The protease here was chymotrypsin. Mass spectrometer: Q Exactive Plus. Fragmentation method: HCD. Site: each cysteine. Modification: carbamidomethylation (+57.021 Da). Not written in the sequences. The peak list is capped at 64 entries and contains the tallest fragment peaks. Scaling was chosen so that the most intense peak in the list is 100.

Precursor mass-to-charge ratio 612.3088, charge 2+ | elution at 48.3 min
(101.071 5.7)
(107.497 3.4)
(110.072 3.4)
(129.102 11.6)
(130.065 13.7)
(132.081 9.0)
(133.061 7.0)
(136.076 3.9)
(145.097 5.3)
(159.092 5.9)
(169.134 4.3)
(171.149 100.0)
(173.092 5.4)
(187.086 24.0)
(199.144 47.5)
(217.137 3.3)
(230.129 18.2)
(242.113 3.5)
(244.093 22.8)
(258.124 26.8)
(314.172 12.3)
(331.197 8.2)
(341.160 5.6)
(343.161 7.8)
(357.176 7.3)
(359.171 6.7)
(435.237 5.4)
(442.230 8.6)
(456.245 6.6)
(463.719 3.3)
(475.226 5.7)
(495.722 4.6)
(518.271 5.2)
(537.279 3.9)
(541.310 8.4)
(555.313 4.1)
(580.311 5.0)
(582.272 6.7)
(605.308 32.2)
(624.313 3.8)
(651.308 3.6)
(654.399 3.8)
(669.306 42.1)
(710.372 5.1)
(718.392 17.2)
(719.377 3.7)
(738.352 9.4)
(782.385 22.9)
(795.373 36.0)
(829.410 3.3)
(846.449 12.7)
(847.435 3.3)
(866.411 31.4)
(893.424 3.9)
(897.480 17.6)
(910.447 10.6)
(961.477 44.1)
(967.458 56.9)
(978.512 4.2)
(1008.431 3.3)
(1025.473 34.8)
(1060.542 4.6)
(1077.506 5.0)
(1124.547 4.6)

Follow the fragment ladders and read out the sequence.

The precursor has m/z 612.3088 and charge 2+, which gives a neutral mass of 1222.603 Da.

Here is the y series, read from the C-terminus and starting from water plus a proton (19.018):
y ion 435.237: +416.219 = a gap (residues unknown)
y ion 582.272: +147.035 = M(+15.99)
y ion 669.306: +87.034 = S
y ion 782.385: +113.079 = L/I
y ion 910.447: +128.062 = Q
y ion 1025.473: +115.026 = D
y ion 1124.547: +99.074 = V
From the final y ion to the full peptide (MH+): 99.06 = V

b ions read from the N-terminal end; the starting point is a proton (1.007):
b2 199.144: +198.137 = a gap consistent with V + V
b3 314.172: +115.028 = D
b4 442.230: +128.058 = Q
b5 555.313: +113.083 = L/I

What the steps support is VVDQLSM[+15.9949][416.219 Da]; they leave the rest open. Each L may be isoleucine.

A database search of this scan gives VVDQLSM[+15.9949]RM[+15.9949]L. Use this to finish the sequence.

Gap 416.219 -> RM[+15.9949]L (416.221)
Whole peptide: calculated 1222.605 Da, measured 1222.603.

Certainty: 99%
Ion assignments: 171.149 -> a(2); 199.144 -> b(2); 961.477 -> y(8)-64; 669.306 -> y(5); 1025.473 -> y(8); 605.308 -> y(5)-64; 782.385 -> y(6); 718.392 -> y(6)-64; 846.449 -> y(7)-64; 314.172 -> b(3); 910.447 -> y(7); 442.230 -> b(4); 343.161 -> internal VDQ; 357.176 -> internal DQL; 582.272 -> y(4); 456.245 -> internal VDQL; 101.071 -> imm(Q); 435.237 -> y(3); 580.311 -> precursor-64^2; 1124.547 -> y(9); 1060.542 -> y(9)-64; 555.313 -> b(5); 893.424 -> y(7)-17